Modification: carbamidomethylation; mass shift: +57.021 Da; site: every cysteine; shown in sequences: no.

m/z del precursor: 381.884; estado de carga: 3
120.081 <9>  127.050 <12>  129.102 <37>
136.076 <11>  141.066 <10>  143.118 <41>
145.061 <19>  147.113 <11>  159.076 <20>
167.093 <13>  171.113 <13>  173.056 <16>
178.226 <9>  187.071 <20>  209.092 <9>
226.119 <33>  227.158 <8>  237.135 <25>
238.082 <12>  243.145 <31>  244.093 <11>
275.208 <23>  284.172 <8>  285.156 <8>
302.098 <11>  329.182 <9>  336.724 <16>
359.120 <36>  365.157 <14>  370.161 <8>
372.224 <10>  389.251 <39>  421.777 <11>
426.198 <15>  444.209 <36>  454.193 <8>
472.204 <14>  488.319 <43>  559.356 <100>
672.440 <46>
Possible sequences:
  N(deam)GEGIIAVNKK (confidence 0.99)
Monoisotopic mass: 1142.6295 Da | Matched intensity: 75% | Backbone bonds with an ion: 9 of 10 | Neutral mass: 1142.630 Da
Peak labels: 147.11 [y1], 275.21 [y2], 389.25 [y3], 488.32 [y4], 559.36 [y5], 672.44 [y6], 336.72 [y6++], 421.78 [y8++], 173.06 [b2], 302.10 [b3], 359.12 [b4], 472.20 [b5], 129.10 [y1-H2O], 372.22 [y3-NH3], 454.19 [b5-H2O], 145.06 [a2], 444.21 [a5], 143.12 [int. GI-CO], 159.08 [int. GE-CO], 171.11 [int. GI], 187.07 [int. GE], 243.15 [int. NK], 244.09 [int. GEG], 285.16 [int. AVN]

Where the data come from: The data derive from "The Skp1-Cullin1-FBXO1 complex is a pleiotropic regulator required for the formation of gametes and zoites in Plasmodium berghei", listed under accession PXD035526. Taxonomy: Plasmodium berghei anka. Sample conditions: strain: ANKA; extract: anti-HA co-immunoprecipitation.